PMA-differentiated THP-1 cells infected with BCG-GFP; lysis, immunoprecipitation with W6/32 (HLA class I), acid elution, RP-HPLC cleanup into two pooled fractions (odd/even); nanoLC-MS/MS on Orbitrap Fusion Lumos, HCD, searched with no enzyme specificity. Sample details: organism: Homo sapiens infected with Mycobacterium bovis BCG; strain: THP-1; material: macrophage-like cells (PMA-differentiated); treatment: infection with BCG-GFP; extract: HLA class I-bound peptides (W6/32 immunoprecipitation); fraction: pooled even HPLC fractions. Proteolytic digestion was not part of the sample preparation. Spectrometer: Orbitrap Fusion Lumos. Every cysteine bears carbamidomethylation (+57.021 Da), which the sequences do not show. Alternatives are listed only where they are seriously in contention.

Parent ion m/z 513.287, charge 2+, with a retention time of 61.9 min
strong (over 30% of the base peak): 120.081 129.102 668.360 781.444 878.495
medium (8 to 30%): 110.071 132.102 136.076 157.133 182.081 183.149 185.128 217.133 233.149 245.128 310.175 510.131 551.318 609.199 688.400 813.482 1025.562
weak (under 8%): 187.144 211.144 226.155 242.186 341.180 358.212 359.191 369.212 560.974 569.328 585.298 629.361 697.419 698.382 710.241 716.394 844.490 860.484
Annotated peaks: {"imm(F)": 120.081, "imm(Y)": 136.076, "y1+": 182.081, "internal PI-CO": 183.149, "internal PI": 211.144, "a2+": 217.133, "internal LK": 242.186, "b2+": 245.128, "y2+": 310.175, "b3+": 358.212, "internal IGTS": 359.191, "internal PIGT": 369.212, "internal PIGTSL": 569.328, "b6-H2O+": 585.298, "y6+": 668.360, "a7+": 688.400, "b7-H2O+": 698.382, "b7+": 716.394, "y7+": 781.444, "b8+": 844.490, "y8-H2O+": 860.484, "y8+": 878.495, "parent+": 1025.562}
Possible identities:
  FPIGTSLKY	firm, 99%
Molecular formula: C50H76N10O13; Intensity explained: 62%; Backbone bonds with an ion: 5 of 8; Protein match: Complement receptor type 1 (CR1, P17927); Measured neutral mass: 1024.559 Da; Stretches of unproven order: G4-L7